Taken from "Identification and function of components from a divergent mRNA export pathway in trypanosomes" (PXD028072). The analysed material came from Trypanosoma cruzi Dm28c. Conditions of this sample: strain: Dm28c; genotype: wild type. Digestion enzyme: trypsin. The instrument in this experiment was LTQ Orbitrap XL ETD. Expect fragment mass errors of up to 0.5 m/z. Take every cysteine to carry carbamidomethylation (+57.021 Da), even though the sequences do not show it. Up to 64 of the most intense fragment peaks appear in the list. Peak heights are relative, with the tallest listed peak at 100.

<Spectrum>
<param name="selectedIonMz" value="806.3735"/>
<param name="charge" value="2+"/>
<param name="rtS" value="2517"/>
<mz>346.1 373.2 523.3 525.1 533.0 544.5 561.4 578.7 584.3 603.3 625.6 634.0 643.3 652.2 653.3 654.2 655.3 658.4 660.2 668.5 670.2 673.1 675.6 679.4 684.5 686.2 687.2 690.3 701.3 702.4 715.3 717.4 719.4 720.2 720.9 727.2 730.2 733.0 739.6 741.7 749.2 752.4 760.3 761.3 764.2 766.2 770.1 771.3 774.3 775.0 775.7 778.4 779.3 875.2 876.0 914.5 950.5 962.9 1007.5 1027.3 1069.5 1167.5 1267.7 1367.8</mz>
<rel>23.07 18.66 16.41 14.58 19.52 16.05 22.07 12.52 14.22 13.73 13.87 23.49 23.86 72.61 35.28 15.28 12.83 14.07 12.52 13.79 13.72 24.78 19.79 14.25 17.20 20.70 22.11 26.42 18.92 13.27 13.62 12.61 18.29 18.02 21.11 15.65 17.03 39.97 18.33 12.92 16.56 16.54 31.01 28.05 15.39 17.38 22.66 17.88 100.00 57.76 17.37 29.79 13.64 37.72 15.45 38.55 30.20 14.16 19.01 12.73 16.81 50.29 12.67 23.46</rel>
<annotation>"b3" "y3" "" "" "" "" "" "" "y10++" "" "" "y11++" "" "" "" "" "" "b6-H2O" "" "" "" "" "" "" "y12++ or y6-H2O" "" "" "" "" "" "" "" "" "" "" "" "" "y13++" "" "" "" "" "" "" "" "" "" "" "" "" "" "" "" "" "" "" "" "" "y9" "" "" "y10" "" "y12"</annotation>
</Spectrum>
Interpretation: FPTVCAM(+15.99)SESLPEK, 0.98
PTMs: oxidation on M7; Elemental formula: C69H110N16O24S2; Precursor error: +0.3 ppm; Share of listed intensity explained: 17%; Cleavages seen: 6 of 13; Stretches of unproven order: A6-L11, P12-K14